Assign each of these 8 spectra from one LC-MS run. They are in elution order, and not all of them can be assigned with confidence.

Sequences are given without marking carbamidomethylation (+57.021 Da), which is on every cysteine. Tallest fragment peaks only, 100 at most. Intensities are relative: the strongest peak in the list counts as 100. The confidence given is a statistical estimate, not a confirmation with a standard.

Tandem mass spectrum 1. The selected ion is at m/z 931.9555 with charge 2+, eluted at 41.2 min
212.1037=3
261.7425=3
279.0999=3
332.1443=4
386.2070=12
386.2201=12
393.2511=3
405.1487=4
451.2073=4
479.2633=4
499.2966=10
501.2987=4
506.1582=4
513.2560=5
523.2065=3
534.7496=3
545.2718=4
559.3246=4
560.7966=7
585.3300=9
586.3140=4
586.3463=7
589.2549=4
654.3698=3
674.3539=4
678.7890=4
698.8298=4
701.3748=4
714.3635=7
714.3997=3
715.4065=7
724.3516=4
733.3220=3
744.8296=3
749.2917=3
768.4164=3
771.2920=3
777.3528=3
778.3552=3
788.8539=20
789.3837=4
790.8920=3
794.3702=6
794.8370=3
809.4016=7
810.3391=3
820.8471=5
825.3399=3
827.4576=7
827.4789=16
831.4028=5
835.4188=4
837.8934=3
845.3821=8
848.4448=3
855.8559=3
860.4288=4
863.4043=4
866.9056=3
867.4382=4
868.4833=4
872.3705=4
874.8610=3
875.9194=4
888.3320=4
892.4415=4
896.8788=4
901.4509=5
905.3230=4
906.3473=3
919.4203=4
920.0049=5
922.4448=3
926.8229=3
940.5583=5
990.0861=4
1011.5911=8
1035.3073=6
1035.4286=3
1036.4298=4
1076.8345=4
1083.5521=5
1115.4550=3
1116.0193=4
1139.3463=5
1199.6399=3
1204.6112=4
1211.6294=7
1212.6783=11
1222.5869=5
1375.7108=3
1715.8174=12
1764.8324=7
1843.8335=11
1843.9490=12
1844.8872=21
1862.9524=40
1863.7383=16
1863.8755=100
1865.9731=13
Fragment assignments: 827.4789 is y7, 386.2201 is y3, 1715.8174 is y15-18, 1212.6783 is y11, 499.2966 is y4, 1011.5911 is y9, 586.3463 is y5, 940.5583 is y8, 867.4382 is y15^2, 1036.4298 is b9, 905.3230 is b8-18, 1375.7108 is y12, 714.3997 is y6
Rank 1: EQN(+0.98)DYSNAILQSIPNR (0.30); EQ(+0.98)NDYSNAILQSIPNR (0.30); EQNDYSNAILQSIPNR via the M+1 peak (0.05)

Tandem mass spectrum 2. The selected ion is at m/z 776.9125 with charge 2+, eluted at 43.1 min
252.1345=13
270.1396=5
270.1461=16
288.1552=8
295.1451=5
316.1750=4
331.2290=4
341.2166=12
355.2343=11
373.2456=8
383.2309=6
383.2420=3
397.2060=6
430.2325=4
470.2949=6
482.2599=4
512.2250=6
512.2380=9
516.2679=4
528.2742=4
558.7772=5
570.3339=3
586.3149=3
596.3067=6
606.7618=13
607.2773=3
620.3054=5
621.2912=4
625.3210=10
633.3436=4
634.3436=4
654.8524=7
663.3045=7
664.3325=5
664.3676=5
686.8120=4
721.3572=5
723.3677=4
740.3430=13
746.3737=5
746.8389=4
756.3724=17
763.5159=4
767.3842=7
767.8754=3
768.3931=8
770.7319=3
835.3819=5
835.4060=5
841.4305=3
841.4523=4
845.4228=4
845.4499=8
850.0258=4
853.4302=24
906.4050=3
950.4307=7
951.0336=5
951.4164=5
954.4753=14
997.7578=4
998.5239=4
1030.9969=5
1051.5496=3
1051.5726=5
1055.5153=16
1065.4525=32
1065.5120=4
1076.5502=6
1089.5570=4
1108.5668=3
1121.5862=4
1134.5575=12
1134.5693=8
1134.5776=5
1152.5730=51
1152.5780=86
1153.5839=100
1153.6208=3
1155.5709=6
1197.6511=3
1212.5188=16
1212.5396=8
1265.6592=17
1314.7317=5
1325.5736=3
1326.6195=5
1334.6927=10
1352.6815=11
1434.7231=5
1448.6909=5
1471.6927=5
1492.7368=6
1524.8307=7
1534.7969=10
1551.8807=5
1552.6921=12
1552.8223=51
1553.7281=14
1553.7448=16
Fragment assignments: 1153.5839 is y10 iso1, 1152.5780 is y10, 853.4302 is y7, 1265.6592 is y11, 270.1461 is b3-18, 1055.5153 is y9, 954.4753 is y8, 740.3430 is y6, 1352.6815 is y12, 1334.6927 is y12-18, 625.3210 is y5, 512.2380 is y4, 768.3931 is prec-17^2, 1134.5693 is y10-18, 288.1552 is b3, 383.2309 is b4-18, 397.2060 is y3, 835.4060 is y7-18, 528.2742 is y9^2, 633.3436 is y11^2
Rank 1: ISSLPTTLDIN(+0.98)SYK (0.99)

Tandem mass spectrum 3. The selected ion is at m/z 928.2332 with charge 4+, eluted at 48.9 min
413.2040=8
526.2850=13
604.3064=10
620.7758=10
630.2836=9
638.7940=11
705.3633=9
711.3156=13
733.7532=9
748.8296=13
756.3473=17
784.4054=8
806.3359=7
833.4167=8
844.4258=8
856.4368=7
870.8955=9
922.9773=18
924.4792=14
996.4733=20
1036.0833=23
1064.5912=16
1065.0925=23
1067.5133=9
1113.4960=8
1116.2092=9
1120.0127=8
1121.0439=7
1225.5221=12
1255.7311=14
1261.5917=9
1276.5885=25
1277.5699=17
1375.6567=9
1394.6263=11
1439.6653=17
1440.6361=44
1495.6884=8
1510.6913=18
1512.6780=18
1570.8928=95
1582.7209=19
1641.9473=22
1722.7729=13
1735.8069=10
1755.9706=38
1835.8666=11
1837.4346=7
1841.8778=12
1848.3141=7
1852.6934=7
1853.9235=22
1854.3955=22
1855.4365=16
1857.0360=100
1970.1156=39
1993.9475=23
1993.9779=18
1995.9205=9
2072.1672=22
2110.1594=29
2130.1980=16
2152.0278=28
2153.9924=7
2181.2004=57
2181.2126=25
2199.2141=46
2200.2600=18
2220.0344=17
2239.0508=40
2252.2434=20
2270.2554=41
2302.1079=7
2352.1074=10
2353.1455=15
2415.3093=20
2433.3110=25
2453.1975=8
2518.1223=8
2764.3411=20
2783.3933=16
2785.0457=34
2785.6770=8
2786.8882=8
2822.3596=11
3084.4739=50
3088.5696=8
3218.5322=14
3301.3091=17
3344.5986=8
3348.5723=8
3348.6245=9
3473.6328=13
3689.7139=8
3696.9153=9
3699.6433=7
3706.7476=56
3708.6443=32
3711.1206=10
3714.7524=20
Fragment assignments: 1857.0360 is y17, 1570.8928 is y14, 2181.2004 is y21-18, 2199.2141 is y21, 2270.2554 is y22, 1970.1156 is y18, 1755.9706 is y16, 2110.1594 is y20-18, 2433.3110 is y23, 1276.5885 is b11, 1065.0925 is y20^2 iso1, 1036.0833 is y19^2, 1641.9473 is y15, 2252.2434 is y22-18, 2415.3093 is y23-18, 1510.6913 is b13, 1439.6653 is b12, 1064.5912 is y20^2, 1255.7311 is y11, 1722.7729 is b16-17, 1835.8666 is b17-17, 604.3064 is b5, 733.7532 is y21^3, 705.3633 is b6, 3088.5696 is y29-17, 833.4167 is b7
Rank 1: QLTFNTQSNNQYAAGTLTNAPFAPIALTDKDKVR via the M+1 peak (0.55); QLTFNTQSN(+0.98)NQYAAGTLTNAPFAPIALTDKDKVR (0.15); QLTFNTQSNN(+0.98)QYAAGTLTNAPFAPIALTDKDKVR (0.10); QLTFNTQSNNQ(+0.98)YAAGTLTNAPFAPIALTDKDKVR (0.10)

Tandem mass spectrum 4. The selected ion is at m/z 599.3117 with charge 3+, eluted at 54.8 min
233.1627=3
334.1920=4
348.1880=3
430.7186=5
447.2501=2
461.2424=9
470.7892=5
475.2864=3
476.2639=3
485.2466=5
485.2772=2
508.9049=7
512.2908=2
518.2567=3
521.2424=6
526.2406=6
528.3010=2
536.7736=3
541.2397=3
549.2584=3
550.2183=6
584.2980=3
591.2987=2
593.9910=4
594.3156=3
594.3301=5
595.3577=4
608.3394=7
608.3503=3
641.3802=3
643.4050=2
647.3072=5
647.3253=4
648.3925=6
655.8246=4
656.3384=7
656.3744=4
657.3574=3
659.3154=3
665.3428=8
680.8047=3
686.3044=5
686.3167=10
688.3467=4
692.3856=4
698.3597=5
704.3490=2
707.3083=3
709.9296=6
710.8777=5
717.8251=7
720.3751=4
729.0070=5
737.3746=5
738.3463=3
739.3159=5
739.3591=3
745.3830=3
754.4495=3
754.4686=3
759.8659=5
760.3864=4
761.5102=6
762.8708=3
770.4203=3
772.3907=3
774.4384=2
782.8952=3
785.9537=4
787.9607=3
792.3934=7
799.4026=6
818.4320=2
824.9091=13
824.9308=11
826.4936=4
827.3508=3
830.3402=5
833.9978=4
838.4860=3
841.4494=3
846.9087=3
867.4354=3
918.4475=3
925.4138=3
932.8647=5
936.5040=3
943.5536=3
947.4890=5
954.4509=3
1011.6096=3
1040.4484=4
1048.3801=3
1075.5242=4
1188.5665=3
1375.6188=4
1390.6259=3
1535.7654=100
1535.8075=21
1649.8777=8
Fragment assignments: 1535.7654 is b13, 824.9308 is y14^2, 686.3167 is b6-18, 608.3394 is y5, 759.8659 is b13-17^2, 710.8777 is y12^2, 737.3746 is y6, 348.1880 is y3, 659.3154 is b11-18^2, 233.1627 is a2, 1188.5665 is b10, 704.3490 is b6
Rank 1: FIN(+0.98)GRDEIIEFLSNK (0.85)

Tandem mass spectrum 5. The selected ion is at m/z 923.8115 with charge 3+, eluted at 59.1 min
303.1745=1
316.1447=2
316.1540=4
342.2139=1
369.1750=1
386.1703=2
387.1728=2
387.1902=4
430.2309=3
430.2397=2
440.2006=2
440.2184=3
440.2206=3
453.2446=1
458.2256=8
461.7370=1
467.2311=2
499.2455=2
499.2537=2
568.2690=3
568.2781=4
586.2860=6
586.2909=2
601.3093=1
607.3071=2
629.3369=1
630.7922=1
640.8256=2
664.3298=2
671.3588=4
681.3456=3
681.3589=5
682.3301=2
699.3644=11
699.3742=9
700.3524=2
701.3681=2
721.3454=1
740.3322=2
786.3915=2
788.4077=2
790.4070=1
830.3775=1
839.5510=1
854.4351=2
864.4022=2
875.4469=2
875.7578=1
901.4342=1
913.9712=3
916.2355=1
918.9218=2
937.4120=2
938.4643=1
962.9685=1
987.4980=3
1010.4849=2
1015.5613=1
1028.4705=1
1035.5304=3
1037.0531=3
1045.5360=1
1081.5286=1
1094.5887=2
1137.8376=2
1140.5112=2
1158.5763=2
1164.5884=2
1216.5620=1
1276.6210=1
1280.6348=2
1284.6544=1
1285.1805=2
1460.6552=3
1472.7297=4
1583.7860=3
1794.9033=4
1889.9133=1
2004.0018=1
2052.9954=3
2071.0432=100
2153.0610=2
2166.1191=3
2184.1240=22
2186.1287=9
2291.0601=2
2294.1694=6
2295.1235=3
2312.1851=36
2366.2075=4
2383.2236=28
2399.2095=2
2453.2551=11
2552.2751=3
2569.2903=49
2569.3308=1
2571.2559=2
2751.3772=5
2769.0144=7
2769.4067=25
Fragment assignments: 2071.0432 is y18, 2569.2903 is y23, 2312.1851 is y20, 2383.2236 is y21, 2769.4067 is prec, 2184.1240 is y19, 699.3644 is b7, 458.2256 is b5, 2294.1694 is y20-18, 586.2860 is b6, 681.3589 is b7-18, 387.1902 is b4, 2366.2075 is y21-17, 316.1540 is b3, 2552.2751 is y23-17, 430.2309 is a5, 987.4980 is y17^2, 440.2184 is b5-18, 913.9712 is y16^2, 568.2690 is b6-18, 2166.1191 is y19-18, 386.1703 is int. DAAQ, 854.4351 is y15-18^2, 369.1750 is b4-18, 1276.6210 is y23-17^2
Rank 1: TVDAAQLPFTFGEEFTKDNQ(+0.98)GLVLK (0.45); TVDAAQLPFTFGEEFTKDN(+0.98)QGLVLK (0.30)
The site of the modification is ambiguous.

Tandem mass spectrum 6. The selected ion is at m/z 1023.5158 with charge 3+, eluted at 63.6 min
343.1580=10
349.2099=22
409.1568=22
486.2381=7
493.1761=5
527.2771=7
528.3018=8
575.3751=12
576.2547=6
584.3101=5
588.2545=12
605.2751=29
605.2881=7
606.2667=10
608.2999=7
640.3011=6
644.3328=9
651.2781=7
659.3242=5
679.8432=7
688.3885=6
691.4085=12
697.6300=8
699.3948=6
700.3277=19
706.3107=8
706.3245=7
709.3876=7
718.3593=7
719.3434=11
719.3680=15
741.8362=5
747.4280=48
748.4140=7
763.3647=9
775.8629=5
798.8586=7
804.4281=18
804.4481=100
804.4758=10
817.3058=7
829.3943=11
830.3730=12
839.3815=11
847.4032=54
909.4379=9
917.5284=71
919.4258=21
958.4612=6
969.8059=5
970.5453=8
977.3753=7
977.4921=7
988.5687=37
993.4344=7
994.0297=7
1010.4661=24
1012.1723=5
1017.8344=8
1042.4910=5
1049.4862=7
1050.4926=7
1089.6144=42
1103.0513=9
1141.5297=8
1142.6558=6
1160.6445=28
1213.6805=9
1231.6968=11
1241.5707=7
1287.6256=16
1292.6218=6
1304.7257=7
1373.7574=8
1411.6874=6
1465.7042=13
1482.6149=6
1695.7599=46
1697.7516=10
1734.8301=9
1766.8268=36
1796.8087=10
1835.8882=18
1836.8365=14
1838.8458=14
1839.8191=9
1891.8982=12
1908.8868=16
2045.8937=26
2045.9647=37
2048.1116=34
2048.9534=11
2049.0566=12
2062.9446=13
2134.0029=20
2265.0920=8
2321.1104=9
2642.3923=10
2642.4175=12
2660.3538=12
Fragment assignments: 804.4481 is y8, 917.5284 is y9, 847.4032 is b7, 747.4280 is y7, 1695.7599 is b15, 1089.6144 is y11, 988.5687 is y10, 1766.8268 is b16, 605.2751 is b5, 1160.6445 is y12, 1010.4661 is b8, 349.2099 is y3, 409.1568 is b3, 2134.0029 is b21-18, 1908.8868 is b18, 2062.9446 is b20-18, 2660.3538 is y27, 588.2545 is b5-17, 830.3730 is b7-17, 575.3751 is y5, 1231.6968 is y13, 829.3943 is b7-18, 2642.3923 is y27-18, 1103.0513 is y23-17^2, 1213.6805 is y13-18, 1017.8344 is prec-17^3, 970.5453 is y10-18, 2265.0920 is b22, 1373.7574 is y15, 993.4344 is b8-17, 718.3593 is b6, 1142.6558 is y12-18
Rank 1: MNYPVIEYQTN(+0.98)GANVAAAATAIGGDLLTTK (0.80); MNYPVIEYQ(+0.98)TNGANVAAAATAIGGDLLTTK (0.15)
The site of the modification is ambiguous.

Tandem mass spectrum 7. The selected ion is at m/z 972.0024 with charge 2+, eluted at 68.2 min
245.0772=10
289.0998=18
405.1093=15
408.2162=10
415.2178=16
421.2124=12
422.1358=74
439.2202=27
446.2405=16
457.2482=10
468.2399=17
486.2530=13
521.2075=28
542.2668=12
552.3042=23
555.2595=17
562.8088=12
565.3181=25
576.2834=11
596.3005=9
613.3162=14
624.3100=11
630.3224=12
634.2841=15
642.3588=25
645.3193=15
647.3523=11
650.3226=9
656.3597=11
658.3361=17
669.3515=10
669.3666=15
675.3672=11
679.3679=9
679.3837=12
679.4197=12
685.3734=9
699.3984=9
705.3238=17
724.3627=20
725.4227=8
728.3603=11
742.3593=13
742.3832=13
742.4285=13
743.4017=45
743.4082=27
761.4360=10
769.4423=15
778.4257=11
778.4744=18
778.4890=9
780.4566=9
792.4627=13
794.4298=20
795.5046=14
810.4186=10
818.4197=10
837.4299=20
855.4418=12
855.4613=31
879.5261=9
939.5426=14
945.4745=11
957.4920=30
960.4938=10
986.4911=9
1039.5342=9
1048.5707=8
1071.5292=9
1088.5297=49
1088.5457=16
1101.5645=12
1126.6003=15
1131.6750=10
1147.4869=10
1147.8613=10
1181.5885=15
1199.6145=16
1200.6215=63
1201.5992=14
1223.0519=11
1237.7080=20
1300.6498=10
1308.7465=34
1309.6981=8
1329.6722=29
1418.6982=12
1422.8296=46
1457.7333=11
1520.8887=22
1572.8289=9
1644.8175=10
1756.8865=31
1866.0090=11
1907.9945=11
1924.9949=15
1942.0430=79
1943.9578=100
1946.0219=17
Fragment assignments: 1088.5297 is y8, 1756.8865 is y14, 855.4613 is b8, 957.4920 is y7, 1329.6722 is y10, 439.2202 is y3, 552.3042 is y4, 837.4299 is b8-18, 794.4298 is y6, 724.3627 is b7-18, 468.2399 is b5-18, 415.2178 is b4, 1201.5992 is y9, 486.2530 is b5, 742.3832 is b7, 421.2124 is y3-18, 1457.7333 is y11, 986.4911 is b9, 596.3005 is b6-18
Rank 1: SVIDAQQLMYQ(+0.98)LLEYK (0.98)

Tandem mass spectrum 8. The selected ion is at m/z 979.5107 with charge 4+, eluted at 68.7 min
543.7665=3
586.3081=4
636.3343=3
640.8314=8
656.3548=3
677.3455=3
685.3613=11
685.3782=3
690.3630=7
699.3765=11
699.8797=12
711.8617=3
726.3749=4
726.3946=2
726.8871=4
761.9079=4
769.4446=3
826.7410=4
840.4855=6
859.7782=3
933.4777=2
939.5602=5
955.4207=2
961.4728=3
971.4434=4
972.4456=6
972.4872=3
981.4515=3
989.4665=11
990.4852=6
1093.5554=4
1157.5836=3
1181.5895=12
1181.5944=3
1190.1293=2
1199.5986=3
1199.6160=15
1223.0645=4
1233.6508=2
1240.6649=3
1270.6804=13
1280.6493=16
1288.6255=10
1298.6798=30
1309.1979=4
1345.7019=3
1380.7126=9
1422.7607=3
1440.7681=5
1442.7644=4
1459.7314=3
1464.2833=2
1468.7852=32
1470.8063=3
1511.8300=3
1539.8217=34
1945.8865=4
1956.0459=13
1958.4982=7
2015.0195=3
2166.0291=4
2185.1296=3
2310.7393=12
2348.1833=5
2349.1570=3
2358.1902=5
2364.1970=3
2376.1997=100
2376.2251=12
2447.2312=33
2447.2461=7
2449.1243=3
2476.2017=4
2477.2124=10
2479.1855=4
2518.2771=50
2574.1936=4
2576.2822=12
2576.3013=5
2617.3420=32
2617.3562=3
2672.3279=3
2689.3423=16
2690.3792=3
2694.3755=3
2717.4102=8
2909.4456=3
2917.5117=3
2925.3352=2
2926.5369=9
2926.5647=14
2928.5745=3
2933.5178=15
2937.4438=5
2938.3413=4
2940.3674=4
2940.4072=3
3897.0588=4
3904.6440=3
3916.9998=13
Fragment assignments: 2376.1997 is y20, 2518.2771 is y22, 1539.8217 is b15, 2447.2312 is y21, 1468.7852 is b14, 2617.3420 is y23, 1298.6798 is b12, 1270.6804 is a12, 699.8797 is b13^2 iso1, 989.4665 is b9, 699.3765 is b13^2, 2926.5369 is b27, 1380.7126 is b13-17, 640.8314 is b12-18^2, 690.3630 is b13-18^2, 972.4456 is b9-17, 2358.1902 is y20-18, 726.3749 is b14-17^2, 761.9079 is b15-17^2, 1181.5944 is b11-18, 543.7665 is b10^2, 2015.0195 is b19, 1511.8300 is a15, 961.4728 is a9, 1199.5986 is b11
Rank 1: QN(+0.98)GKVEFNAPLVVAAPTYNIIDELKAEGDWELLEK (0.75); QNGKVEFN(+0.98)APLVVAAPTYNIIDELKAEGDWELLEK (0.10)
The site of the modification is ambiguous.

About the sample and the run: The sample was obtained from Chryseobacterium nematophagum. The sample: material: culture supernatant (secreted proteins); time: overnight culture; extract: TCA precipitation. Digestion of the proteins employed trypsin. Spectra were acquired on timsTOF HT.